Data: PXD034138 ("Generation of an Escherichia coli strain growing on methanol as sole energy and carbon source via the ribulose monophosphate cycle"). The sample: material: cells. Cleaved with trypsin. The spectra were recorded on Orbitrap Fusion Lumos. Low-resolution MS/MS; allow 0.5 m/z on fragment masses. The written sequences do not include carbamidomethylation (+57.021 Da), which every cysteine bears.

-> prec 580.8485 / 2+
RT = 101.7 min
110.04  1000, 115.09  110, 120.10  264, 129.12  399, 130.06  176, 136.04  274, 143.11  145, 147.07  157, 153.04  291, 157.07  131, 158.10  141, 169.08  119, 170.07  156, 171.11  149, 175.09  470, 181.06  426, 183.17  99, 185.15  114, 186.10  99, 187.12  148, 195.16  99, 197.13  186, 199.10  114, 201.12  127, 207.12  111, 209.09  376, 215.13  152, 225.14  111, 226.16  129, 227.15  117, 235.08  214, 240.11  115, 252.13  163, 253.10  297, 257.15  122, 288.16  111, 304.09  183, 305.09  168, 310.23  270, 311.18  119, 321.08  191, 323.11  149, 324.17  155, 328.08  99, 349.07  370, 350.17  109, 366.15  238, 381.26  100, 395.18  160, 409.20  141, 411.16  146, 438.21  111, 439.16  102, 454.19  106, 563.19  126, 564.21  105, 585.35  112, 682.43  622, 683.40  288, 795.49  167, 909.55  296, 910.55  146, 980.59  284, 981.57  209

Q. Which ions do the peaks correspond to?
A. 175.09 y1 | 585.35 y5 | 682.43 y6 | 795.49 y7 | 909.55 y8 | 980.59 y9 | 181.06 b1 | 252.13 b2 | 366.15 b3 | 157.07 y1-H2O | 158.10 y1-NH3 | 257.15 y2-NH3 | 349.07 b3-NH3 | 153.04 a1 | 110.04 imm H | 350.17 b3-NH3 isotope | 683.40 y6 isotope | 910.55 y8 isotope | 981.57 y9 isotope

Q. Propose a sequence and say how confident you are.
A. [+43.0058]-HANLPVLVVR
How sure: strong